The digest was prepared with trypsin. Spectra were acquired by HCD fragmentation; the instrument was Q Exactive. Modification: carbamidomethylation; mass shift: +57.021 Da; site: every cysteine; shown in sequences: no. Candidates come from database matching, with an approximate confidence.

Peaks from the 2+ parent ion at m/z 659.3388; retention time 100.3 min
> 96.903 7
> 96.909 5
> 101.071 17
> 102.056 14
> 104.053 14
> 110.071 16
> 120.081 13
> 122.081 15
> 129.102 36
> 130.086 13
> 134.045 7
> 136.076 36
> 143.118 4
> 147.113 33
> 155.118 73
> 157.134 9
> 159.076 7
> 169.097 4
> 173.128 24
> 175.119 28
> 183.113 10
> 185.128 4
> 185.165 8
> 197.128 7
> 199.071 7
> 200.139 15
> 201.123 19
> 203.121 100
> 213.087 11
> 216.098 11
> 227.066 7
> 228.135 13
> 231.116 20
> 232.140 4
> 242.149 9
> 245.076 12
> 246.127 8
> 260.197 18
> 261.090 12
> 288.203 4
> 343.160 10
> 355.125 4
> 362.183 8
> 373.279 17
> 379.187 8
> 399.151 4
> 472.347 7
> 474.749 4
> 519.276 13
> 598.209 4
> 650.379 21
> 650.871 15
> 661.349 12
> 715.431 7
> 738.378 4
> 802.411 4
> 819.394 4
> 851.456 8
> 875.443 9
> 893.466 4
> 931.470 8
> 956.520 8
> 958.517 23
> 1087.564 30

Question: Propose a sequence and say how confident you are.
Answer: VMEDQNEVLLK [0.99]

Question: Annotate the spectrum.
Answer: y1 +K (147.113) | y2 +L (260.197) | y3 +L (373.279) | y4 +V (472.347) | y6 +NE (715.431) | y8 +DQ (958.517) | y9 +E (1087.564) | b2 +VM (231.116) | y1-H2O (129.102) | y1-NH3 (130.086) | a2 (203.121) | NEV internal (343.160) | imm. Q (101.071) | imm. E (102.056) | imm. M (104.053)

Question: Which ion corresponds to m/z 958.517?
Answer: What appears at m/z 958.517 is y8, namely the last 8 residues (DQNEVLLK), charge 1+.